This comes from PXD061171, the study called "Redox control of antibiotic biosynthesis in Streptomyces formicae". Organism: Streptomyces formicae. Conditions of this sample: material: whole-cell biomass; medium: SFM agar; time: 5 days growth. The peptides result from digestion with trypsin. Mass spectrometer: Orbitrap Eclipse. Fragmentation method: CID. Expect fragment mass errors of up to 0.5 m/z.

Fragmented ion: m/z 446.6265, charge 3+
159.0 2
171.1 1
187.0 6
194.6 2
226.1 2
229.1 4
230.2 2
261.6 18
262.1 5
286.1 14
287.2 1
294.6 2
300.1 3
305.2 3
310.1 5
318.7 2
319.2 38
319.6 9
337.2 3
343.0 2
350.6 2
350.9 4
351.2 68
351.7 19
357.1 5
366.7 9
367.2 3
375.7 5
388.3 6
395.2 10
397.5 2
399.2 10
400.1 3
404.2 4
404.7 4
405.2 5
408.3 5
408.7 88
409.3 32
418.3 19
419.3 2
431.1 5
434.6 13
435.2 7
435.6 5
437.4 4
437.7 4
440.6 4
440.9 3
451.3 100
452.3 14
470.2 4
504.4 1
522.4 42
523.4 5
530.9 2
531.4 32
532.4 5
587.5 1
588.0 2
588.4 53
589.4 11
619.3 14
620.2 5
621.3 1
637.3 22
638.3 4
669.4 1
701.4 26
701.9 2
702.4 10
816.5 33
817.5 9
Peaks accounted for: y2²⁺ at 261.6, y3²⁺ at 319.2, b4²⁺ at 351.2, y4²⁺ at 375.7, y5-H2O²⁺ at 395.2, b5²⁺ at 408.7, b1 at 418.3, b1 isotope at 419.3, y1 at 451.3, y1 isotope at 452.3, y2 at 522.4, y2 isotope at 523.4, b2 at 531.4, b2 isotope at 532.4, b3 at 588.4, b3 isotope at 589.4, y3-H2O at 619.3, y3-H2O isotope at 620.2, y3 at 637.3, y3 isotope at 638.3, b4 at 701.4, b5 at 816.5, b5 isotope at 817.5
First choice: [TMTpro]-LLGLDAK[TMTpro]
ID confidence: 99%
Precursor mass error: +0.1 ppm; Matched intensity: 71%; Bonds covered: 6 of 6; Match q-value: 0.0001; Neutral mass: 1336.858 Da